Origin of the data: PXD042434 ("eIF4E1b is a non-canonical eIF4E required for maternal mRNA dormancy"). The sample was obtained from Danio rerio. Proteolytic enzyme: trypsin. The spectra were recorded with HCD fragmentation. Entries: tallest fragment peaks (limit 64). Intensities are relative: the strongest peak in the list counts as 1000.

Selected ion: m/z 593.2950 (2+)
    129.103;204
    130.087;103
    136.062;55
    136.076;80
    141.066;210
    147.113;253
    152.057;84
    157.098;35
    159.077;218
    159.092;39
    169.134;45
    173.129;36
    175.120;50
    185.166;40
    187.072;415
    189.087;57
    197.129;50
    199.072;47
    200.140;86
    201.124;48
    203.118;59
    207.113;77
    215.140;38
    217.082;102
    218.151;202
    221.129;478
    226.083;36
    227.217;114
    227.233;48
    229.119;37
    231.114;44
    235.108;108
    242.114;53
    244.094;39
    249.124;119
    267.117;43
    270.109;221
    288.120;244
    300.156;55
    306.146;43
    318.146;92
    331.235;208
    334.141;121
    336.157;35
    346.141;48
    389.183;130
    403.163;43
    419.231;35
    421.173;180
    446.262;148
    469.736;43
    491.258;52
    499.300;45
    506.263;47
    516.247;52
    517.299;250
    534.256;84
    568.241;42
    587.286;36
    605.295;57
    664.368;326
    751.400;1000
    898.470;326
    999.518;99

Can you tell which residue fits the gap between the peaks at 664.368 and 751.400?
The separation is 87.032, consistent with serine (S) at residue mass 87.032.

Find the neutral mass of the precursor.
The neutral mass is 1184.575 Da, from (m/z − 1.00728) × 2.

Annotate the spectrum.
- y7, 751.400
- TF-CO internal, 221.129
- b2, 187.072
- y6, 664.368
- y8, 898.470
- y1, 147.113
- y5, 517.299
- b3, 288.120
- b3-H2O, 270.109
- a2, 159.077
- y3, 331.235
- y1-H2O, 129.103
- y2, 218.151
- SFAD internal, 421.173
- y4, 446.262
- FAD internal, 334.141
- TF internal, 249.124
- FS internal, 235.108
- y1-NH3, 130.087
- DT internal, 217.082
- y9, 999.518
- TFS-H2O internal, 318.146
- y2-H2O, 200.140
- FS-CO internal, 207.113
- DT-CO internal, 189.087
- ADL internal, 300.156
- y9-H2O^2+, 491.258
- y2-NH3, 201.124
- DT-H2O internal, 199.072
- TF-H2O internal, 231.114
- SFA internal, 306.146
- DL internal, 229.119
- TFS internal, 336.157

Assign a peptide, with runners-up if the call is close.
ADTFSFADLAK (99%)

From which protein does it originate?
E3 SUMO-protein ligase RanBP2 isoform X1 (ranbp2, A0AC58GFB4), residues 1483 to 1493.

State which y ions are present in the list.
y1, y2, y3, y4, y5, y6, y7, y8 and y9.

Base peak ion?
The peak at m/z 751.400 is y7: the last 7 residues (SFADLAK), charge 1+.

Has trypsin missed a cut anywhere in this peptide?
No missed sites.